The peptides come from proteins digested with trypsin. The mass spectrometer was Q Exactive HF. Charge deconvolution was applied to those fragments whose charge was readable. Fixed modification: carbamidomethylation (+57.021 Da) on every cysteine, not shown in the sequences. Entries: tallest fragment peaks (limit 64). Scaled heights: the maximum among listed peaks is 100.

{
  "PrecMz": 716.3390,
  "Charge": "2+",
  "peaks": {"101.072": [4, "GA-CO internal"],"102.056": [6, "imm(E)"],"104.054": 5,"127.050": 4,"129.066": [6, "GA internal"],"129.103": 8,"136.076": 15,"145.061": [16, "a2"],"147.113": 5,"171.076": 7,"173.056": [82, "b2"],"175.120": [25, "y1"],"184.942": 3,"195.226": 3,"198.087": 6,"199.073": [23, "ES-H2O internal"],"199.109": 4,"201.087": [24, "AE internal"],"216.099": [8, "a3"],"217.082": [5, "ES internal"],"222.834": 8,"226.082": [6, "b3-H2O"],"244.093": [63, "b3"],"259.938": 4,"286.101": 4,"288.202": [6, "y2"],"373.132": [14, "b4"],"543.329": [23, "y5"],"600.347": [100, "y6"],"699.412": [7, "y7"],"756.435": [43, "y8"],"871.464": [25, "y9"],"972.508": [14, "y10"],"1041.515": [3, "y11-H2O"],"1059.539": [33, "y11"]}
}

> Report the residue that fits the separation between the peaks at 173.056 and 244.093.
Observed difference: 71.037. Matching residue: alanine (A). Residue mass: 71.037.

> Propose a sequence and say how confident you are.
{"DGAESTDGVGPGTLR": "99%"}

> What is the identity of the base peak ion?
Ion: y6. m/z: 600.347. Corresponds to the last 6 residues (GPGTLR), charge 1+.

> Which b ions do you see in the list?
b2, b3 and b4.

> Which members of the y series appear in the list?
y1, y2, y5, y6, y7, y8, y9, y10 and y11.

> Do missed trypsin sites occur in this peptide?
No missed cleavages.